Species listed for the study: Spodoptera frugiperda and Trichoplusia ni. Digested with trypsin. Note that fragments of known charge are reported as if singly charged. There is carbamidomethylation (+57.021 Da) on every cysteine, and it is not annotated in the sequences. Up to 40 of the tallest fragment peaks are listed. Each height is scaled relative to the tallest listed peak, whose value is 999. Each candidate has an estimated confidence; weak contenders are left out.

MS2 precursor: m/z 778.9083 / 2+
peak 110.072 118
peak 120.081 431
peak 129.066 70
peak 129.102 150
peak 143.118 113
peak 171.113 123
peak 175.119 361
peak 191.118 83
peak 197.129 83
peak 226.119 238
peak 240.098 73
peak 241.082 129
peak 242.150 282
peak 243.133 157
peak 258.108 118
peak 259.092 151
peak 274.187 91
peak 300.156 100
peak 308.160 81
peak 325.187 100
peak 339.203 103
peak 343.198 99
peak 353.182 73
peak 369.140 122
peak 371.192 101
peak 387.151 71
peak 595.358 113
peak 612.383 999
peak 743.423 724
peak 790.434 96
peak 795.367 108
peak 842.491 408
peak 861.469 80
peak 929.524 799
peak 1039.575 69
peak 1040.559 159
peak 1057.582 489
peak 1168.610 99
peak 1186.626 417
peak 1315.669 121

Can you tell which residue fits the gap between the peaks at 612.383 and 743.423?
Gap of 131.040 observed, consistent with residue mass 131.040 for methionine (M).

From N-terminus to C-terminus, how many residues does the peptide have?
It contains 14 residues.

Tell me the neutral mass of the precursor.
It comes to 1555.802 Da, via (m/z − 1.00728) × 2.

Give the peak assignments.
612.383 -> y5, 929.524 -> y8, 743.423 -> y6, 1057.582 -> y9, 1186.626 -> y10, 842.491 -> y7, 175.119 -> y1, 242.150 -> b3, 226.119 -> int. PQ, 1040.559 -> y9-NH3, 243.133 -> int. LE, 259.092 -> int. EE, 241.082 -> int. EE-H2O, 171.113 -> int. GL, 369.140 -> int. EEQ-H2O, 1315.669 -> y11, 258.108 -> int. EQ, 595.358 -> y5-NH3, 143.118 -> int. GL-CO, 339.203 -> int. PQL, 371.192 -> b4, 300.156 -> int. GLE, 1168.610 -> y10-H2O, 343.198 -> a4, 274.187 -> y2, 353.182 -> b4-H2O, 240.098 -> int. EQ-H2O, 387.151 -> int. EEQ, 129.066 -> b2, 1039.575 -> y9-H2O

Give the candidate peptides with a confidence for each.
1) AGLEEQSVMPQLVR 99%